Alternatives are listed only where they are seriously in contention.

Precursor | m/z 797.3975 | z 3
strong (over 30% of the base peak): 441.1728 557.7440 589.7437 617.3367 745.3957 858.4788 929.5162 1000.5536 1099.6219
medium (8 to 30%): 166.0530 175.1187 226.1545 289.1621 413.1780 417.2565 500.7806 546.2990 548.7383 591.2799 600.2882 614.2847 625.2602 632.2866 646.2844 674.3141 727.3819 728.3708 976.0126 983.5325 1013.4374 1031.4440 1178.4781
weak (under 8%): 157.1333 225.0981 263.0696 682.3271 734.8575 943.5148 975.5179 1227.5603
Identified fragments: y1 175.1187; y2 289.1621; y3 417.2565; y4 546.2990; y5 617.3367; y6 745.3957; y7 858.4788; y8 929.5162; y9 1000.5536; y9 2+ 500.7806; y10 1099.6219; y17 2+ 975.5179; b4 441.1728; b9 1031.4440; b10 1178.4781; b10 2+ 589.7437; b11 2+ 646.2844; y6-H2O 727.3819; y6-NH3 728.3708; y9-NH3 983.5325; y17-CH4SO 2+ 943.5148; b9-H2O 1013.4374; b11-CH4SO 1227.5603; a4 413.1780; int(PK) 226.1545; int(DM[+15.9949]) 263.0696; int(PKYSD) 591.2799; y17 2+ isotope 976.0126
Match: STDHPKYSDM[+15.9949]IVAAIQAEKNR 99%
Mods: oxidation on M10
Elemental formula: C101H164N30O35S
Calculated mass: 2389.1696 Da
Bonds covered: 13 of 20
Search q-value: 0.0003
Protein match: Histone H1.0 (H1-0, P07305)
Species: Homo sapiens

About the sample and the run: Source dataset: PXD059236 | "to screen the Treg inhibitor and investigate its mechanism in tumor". Origin (species): Homo sapiens. Recorded for this sample: strain: HEK293T expressing RUNX1-Clu-Myc; genotype: overexpression of RUNX1-Clu-Myc; treatment: MG132 then Lanatoside C; dose: MG132 5 µM; time: MG132 1 h, then Lanatoside C 6 h. Cleaved with trypsin. The instrument in this experiment was Orbitrap Fusion Lumos; ions were fragmented by HCD.